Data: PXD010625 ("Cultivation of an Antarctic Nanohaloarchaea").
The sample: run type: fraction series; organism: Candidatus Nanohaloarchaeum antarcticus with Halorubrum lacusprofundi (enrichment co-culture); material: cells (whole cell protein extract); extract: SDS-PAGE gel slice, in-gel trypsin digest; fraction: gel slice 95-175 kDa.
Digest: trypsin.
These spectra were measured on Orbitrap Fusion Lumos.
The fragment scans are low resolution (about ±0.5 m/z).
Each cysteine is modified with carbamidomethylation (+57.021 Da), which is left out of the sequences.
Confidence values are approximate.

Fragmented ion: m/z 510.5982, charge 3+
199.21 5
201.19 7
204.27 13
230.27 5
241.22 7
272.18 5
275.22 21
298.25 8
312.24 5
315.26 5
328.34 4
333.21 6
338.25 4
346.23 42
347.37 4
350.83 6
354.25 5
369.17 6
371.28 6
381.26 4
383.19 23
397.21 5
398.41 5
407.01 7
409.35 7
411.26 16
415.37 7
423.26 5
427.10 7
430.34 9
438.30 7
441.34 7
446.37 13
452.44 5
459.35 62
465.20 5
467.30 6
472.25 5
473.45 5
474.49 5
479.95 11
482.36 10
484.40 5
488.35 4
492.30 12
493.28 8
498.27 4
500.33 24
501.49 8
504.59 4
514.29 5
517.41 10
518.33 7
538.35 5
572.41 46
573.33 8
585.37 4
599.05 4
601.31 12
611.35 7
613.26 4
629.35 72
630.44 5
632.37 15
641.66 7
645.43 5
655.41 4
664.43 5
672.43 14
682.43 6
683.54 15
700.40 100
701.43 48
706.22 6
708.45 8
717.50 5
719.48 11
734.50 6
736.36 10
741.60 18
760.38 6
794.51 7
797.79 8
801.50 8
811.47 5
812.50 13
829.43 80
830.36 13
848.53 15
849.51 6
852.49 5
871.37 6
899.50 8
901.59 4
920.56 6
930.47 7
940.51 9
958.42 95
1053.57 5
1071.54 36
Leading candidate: DRVEEAEELLAAGK (99%)
Modified residues: none
Elemental formula: C64H108N18O25
Mass error: -0.3 ppm
Bonds covered: 11 of 13
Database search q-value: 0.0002
Observed mass: 1528.773 Da
Annotation: y2 = 204.27; y3 = 275.22; y4 = 346.23; y5 = 459.35; y6 = 572.41; y9 = 901.59; b2 = 272.18; b3 = 371.28; b4 = 500.33; b5 = 629.35; b6 = 700.40; b7 = 829.43; b8 = 958.42; b8²⁺ = 479.95; b9 = 1071.54; y5-H2O = 441.34; y8-H2O = 812.50; b3-NH3 = 354.25; b4-H2O = 482.36; b5-H2O = 611.35; b9-H2O = 1053.57; a5 = 601.31; a6 = 672.43; b4 13C = 501.49; y6 13C = 573.33; b5 13C = 630.44; b7 13C = 830.36